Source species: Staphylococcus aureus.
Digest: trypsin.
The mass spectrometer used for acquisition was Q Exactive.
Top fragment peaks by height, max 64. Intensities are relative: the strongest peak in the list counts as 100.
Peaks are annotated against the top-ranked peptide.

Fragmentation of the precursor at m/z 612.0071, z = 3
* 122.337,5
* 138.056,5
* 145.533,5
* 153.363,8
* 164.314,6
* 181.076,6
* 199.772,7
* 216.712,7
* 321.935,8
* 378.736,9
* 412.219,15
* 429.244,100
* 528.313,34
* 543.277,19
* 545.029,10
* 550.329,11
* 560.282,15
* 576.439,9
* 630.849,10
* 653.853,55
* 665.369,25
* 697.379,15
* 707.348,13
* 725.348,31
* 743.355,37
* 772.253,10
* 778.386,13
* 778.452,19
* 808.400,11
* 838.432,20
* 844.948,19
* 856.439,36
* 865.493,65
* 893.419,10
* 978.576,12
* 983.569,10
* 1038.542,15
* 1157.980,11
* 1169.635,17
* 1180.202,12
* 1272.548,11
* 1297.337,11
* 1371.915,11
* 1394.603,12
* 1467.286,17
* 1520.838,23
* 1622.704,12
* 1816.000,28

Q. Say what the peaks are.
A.
ion	m/z
y4+	429.244
y5+ +V	528.313
y6+ +H	665.369
y7+ +L	778.452
y8+ +S	865.493
y9+ +I	978.576
y14+	1520.838
b7+	743.355
b8+ +I	856.439
b11+ +ISL	1169.635
b12++ +H	653.853
y4-NH3+	412.219
y12-NH3++	630.849
b7-H2O+	725.348
b8-H2O+	838.432
b10-H2O+	1038.542

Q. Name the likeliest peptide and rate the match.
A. EAIKDADIISLHVPANK, 99%

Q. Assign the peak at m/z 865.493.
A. Peak m/z 865.493 -> y8+: the last 8 residues (SLHVPANK), charge 1+.